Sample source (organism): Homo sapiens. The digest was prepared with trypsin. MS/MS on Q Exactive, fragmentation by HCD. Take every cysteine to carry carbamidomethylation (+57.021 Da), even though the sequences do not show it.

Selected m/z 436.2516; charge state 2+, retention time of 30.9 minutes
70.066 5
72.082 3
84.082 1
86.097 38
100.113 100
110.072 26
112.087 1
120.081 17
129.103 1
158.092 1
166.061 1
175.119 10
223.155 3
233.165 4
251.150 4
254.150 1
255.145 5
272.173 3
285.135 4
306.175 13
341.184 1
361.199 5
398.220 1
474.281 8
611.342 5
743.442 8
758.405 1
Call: FGRLHNK (possible, 50%) / FLHRGNK (unlikely, 10%)
Another sequence also explains some of the peaks.
Measured neutral mass: 870.489 Da
Fragment assignments under the best match: 84.082 (Imm-K-NH3) | 86.097 (Imm-L/I) | 110.072 (Imm-H) | 112.087 (Imm-R-NH3) | 120.081 (Imm-F) | 129.103 (y1-H2O) | 223.155 (LH-CO internal) | 251.150 (LH internal) | 306.175 (b5^2) | 361.199 (b3) | 474.281 (b4) | 611.342 (b5)